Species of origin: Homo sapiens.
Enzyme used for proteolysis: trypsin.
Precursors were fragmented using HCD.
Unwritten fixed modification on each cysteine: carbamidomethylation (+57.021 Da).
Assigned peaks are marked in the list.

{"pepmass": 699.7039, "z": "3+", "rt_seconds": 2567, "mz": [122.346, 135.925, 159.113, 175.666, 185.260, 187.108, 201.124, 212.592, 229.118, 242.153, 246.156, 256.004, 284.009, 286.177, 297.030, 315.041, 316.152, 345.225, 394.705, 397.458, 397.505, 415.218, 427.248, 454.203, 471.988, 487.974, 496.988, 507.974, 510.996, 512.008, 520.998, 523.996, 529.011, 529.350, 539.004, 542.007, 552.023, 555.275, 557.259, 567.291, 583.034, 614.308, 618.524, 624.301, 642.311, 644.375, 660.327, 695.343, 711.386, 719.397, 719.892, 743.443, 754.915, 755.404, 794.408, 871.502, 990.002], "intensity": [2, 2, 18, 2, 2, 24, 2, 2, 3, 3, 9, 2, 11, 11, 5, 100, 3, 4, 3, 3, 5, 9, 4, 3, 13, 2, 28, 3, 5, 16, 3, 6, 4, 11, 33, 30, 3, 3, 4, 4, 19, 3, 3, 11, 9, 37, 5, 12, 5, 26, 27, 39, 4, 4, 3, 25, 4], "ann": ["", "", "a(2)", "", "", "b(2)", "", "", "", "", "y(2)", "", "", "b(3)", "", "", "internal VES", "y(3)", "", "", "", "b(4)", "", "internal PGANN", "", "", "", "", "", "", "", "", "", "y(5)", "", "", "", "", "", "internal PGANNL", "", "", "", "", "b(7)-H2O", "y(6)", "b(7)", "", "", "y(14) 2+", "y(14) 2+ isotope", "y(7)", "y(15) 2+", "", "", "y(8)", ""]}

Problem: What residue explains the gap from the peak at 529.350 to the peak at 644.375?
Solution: The gap amounts to 115.025; the matching residue is asparagine (N) with deamidation at residue mass 115.027.

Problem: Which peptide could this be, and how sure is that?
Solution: SVVESSAPGANNLQVN(deam)ALVAR - 0.99